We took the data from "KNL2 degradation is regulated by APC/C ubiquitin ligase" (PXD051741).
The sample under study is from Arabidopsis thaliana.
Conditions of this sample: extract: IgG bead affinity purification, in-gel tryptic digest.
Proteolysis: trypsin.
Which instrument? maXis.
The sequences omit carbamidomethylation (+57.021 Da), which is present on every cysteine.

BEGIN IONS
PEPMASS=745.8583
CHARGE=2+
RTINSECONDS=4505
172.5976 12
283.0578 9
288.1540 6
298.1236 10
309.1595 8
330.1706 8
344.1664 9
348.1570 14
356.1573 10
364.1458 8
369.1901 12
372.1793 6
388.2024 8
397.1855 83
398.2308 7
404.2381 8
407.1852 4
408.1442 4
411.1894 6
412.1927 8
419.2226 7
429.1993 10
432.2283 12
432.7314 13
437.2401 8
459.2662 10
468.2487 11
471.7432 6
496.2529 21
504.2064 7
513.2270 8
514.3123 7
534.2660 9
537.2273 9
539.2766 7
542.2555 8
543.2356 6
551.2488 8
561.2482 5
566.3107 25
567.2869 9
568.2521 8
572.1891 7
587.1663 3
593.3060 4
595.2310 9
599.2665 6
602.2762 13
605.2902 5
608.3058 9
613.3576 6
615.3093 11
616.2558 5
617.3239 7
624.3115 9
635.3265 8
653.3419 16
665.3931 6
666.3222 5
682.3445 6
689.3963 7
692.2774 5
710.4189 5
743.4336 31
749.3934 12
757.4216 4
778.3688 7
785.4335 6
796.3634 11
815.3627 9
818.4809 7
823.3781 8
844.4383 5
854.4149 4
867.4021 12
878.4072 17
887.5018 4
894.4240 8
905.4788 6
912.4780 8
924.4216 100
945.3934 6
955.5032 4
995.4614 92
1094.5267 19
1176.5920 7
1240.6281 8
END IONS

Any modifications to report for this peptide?
Yes. The peptide carries the following: cyclisation to pyroglutamate on the N-terminus.

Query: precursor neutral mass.
Subtract 1.00728 from the m/z and multiply the result by 2: 1489.702 Da.

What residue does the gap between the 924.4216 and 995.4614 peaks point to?
The two peaks differ by 71.0398; this matches alanine (A), residue mass 71.0371.

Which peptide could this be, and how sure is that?
(-17.03)-QWVVAGADDMFIR (confidence 99%)

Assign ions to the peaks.
- 369.1901: a3
- 397.1855: b3
- 496.2529: b4
- 566.3107: y4
- 567.2869: b5
- 624.3115: b6
- 796.3634: y6
- 867.4021: y7
- 924.4216: y8
- 995.4614: y9
- 1094.5267: y10

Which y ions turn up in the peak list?
y4, y6, y7, y8, y9 and y10.